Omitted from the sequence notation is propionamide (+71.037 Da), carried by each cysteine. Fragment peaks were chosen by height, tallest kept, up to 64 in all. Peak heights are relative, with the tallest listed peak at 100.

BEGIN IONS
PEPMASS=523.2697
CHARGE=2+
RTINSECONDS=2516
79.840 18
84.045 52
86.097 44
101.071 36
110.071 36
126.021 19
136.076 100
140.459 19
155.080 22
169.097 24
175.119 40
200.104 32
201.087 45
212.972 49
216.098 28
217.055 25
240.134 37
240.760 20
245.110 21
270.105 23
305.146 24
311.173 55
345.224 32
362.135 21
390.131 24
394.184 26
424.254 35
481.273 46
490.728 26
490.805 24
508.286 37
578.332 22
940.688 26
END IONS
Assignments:
305.146: y3
169.097: b2
240.134: b3
311.173: b4
424.254: b5
481.273: b6
578.332: b7
200.104: y2-18
201.087: y2-17
84.045: immonium Q-17
86.097: immonium L/I
101.071: immonium Q
136.076: immonium Y
Proposed sequence: APAAIGPYSQA
Confidence: 0.99
PTMs: none; Monoisotopic mass: 1044.5240 Da; Precursor mass error: +0.8 ppm; Matched intensity: 51%; Bonds covered: 7 of 10; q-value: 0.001; Organism: Bos taurus; Neutral mass: 1044.525 Da; Termini: one end was not made by the enzyme; Residues the ladder does not order: A1-P2, S9-A11

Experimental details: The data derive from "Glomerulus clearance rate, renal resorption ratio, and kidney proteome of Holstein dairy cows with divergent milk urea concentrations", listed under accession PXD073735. The biological source of the sample is Bos taurus. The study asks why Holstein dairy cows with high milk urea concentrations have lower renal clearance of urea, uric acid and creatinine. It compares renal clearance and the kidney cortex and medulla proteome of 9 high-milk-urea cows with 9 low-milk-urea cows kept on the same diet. Recorded for this sample: strain: German Holstein; material: kidney cortex and medulla; medium: total mixed ration, 15% crude protein. Cleavage enzyme: trypsin. Instrument of acquisition: Q Exactive HF.